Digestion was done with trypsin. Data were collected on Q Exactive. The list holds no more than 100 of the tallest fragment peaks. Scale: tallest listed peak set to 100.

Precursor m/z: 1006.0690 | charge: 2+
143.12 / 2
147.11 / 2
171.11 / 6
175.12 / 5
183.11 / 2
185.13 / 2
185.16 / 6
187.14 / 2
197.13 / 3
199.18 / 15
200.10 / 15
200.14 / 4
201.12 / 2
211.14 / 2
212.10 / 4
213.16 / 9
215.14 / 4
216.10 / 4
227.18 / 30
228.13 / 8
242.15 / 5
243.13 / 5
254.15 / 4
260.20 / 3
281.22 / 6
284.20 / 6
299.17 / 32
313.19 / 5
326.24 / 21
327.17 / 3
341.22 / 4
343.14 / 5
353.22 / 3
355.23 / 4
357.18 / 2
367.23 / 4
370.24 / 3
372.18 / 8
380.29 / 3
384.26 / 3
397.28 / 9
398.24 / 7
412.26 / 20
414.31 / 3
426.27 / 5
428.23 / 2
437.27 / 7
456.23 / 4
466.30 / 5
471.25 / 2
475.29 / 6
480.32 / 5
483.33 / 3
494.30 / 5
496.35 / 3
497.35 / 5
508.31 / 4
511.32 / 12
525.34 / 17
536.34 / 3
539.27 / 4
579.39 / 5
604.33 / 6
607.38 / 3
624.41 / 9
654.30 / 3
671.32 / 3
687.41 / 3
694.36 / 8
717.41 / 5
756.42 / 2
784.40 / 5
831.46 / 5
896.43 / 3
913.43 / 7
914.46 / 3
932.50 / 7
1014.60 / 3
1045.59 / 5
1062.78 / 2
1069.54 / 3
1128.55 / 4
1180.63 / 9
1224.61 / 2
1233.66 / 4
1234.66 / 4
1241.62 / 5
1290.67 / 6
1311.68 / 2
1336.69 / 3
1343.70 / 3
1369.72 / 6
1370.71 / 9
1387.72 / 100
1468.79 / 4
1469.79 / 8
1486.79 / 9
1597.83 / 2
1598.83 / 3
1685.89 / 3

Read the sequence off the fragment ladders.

In neutral form, the 2+ precursor at m/z 1006.0690 has a mass of 2010.123 Da.

From a start of water plus a proton (19.018), the y ions read from the C-terminal end:
y1 147.11: +128.09 = K
y2 260.20: +113.09 = L/I
y4 475.29: +215.09 = tentatively N + T, or Q + S, order unknown
y5 604.33: +129.04 = E
y6 717.41: +113.08 = L/I
y7 831.46: +114.05 = N
y8 932.50: +101.04 = T
y9 1045.59: +113.09 = L/I
y11 1233.66: +188.07 = tentatively G + M, or S + T, order unknown
y12 1290.67: +57.01 = G
y13 1387.72: +97.05 = P
y14 1486.79: +99.07 = V
y16 1685.89: +199.10 = tentatively A + Q, order unknown
From the last y ion to the intact peptide (MH+): 325.24 = an unread stretch

From the N-terminus, the b series, with one proton (1.007) as its origin:
b2 227.18: +226.17 = a gap consistent with L/I + L/I
b3 326.24: +99.06 = V
b4 397.28: +71.04 = A
b5 525.34: +128.06 = Q
b6 624.41: +99.07 = V

What the steps support is {226.17}VAQVPG{188.07}LTNLE{215.09}LK; they leave the rest open. Leu and Ile weigh the same, so both are written L.

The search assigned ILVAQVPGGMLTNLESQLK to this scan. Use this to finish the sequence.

226.17 Da is IL, whose residues add up to 226.168.
188.07 Da is GM, whose residues add up to 188.062.
215.09 Da is SQ, whose residues add up to 215.091.
The peptide's calculated mass is 2010.118 Da.

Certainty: very high
Explained peaks: 143.12 int(VA-CO) | 147.11 y1 | 171.11 int(VA) | 185.16 int(LV-CO) | 187.14 int(LT-CO) | 197.13 int(VP) | 199.18 a2 | 200.10 int(AQ) | 200.14 int(QV-CO) | 212.10 int(PGG) | 213.16 int(LV) | 215.14 int(LT) | 216.10 int(TN) | 227.18 b2 | 228.13 int(QV) | 242.15 int(QL) | 243.13 int(LE) | 254.15 int(VPG) | 260.20 y2 | 284.20 int(LVA) | 299.17 int(VAQ) | 326.24 b3 | 343.14 int(PGGM) | 357.18 int(NLE) | 370.24 y3-H2O | 397.28 b4 | 398.24 int(VAQV) | 412.26 int(LVAQ) | 456.23 int(PGGML) | 475.29 y4 | 497.35 a5 | 508.31 b5-NH3 | 525.34 b5 | 604.33 y5 | 607.38 b6-NH3 | 624.41 b6 | 694.36 y13 2+ | 717.41 y6 | 831.46 y7 | 932.50 y8 | 1045.59 y9 | 1233.66 y11 | 1234.66 y11 M+1 | 1290.67 y12 | 1369.72 y13-H2O | 1370.71 y13-NH3 | 1387.72 y13 | 1468.79 y14-H2O | 1469.79 y14-H2O M+1 | 1486.79 y14 | 1597.83 y15-NH3 | 1598.83 y15-NH3 M+1 | 1685.89 y16